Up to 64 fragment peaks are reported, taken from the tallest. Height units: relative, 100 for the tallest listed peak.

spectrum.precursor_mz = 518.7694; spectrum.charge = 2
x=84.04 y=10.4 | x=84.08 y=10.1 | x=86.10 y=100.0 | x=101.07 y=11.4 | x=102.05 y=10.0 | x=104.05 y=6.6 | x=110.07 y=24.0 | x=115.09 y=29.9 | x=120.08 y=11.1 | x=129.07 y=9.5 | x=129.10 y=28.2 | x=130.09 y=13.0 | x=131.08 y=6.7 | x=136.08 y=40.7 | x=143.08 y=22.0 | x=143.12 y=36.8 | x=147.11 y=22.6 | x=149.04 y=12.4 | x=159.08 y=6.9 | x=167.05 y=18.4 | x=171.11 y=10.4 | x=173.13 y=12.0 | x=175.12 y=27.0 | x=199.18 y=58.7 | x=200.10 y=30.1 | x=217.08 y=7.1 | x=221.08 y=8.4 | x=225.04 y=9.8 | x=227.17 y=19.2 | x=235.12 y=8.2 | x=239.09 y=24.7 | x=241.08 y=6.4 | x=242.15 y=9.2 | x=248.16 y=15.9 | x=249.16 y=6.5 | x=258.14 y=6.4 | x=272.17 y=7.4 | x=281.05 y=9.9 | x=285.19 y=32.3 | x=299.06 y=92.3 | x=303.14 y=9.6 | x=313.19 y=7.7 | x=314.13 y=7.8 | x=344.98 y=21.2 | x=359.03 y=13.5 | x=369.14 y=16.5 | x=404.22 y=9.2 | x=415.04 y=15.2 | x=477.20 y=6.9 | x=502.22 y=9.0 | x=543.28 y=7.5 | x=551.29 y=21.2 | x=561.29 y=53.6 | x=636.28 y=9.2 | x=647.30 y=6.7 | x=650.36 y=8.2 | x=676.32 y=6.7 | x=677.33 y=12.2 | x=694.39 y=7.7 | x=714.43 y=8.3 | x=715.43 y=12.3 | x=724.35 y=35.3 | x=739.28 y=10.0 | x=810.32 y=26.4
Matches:
1. AAGIYPTDTK - 0.70
2. QAIYPTSEK - 0.30
Marked peaks for the first candidate:
* 86.10 = immonium L/I
* 561.29 = y5
* 136.08 = immonium Y
* 724.35 = y6
* 285.19 = a4
* 200.10 = b3
* 115.09 = a2
* 129.10 = y1-H2O
* 147.11 = y1
* 143.08 = b2
* 248.16 = y2
* 130.09 = y1-NH3
* 84.08 = immonium K-NH3
* 242.15 = internal AGI
* 314.13 = internal PTD
* 313.19 = b4
* 543.28 = y5-H2O
* 477.20 = internal YPTD

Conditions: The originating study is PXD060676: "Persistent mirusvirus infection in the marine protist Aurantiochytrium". The proteins had been digested by trypsin. Instrument: Orbitrap Fusion Lumos, HCD.